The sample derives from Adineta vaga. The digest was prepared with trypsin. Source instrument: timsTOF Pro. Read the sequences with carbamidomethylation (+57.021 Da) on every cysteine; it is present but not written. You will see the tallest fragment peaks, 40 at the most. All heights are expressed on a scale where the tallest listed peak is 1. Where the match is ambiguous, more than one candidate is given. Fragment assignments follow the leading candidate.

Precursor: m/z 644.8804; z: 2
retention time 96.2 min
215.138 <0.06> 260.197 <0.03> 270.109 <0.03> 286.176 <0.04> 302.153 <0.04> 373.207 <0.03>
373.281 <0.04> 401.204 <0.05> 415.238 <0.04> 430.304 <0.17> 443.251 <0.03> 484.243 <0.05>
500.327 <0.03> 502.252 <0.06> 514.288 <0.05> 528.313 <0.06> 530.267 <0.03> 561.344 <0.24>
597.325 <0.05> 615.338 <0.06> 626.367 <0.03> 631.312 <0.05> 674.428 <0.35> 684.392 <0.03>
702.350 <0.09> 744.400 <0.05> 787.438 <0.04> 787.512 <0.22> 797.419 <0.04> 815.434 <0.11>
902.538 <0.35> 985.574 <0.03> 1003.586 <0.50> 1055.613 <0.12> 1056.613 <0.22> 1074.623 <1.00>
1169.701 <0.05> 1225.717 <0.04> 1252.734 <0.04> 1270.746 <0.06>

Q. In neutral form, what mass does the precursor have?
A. 1287.746 Da, from (m/z − 1.00728) × 2.

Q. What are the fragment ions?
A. 1074.62: y(10); 1003.59: y(9); 902.54: y(8); 674.43: y(6); 561.34: y(5); 1056.61: y(10)-H2O; 787.51: y(7); 430.30: y(4); 215.14: b(2); 615.34: b(6); 502.25: b(5); 401.20: internal LATD; 597.33: b(6)-H2O; 1169.70: y(11)-H2O; 484.24: b(5)-H2O; 286.18: b(3); 373.28: y(3); 415.24: internal ILMG; 302.15: internal LMG; 985.57: y(9)-H2O; 260.20: y(2); 443.25: internal TDIL

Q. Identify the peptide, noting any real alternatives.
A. TLATDILMGLLK
Estimated confidence: firm, 99%

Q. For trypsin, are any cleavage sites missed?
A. Count: 0.

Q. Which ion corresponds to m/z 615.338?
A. The m/z 615.338 peak is b(6), meaning the first 6 residues (TLATDI), charge 1+.

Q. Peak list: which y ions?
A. y2, y3, y4, y5, y6, y7, y8, y9 and y10.

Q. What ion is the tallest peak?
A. The ion at m/z 1074.623 is y(10), corresponding to the last 10 residues (ATDILMGLLK), charge 1+.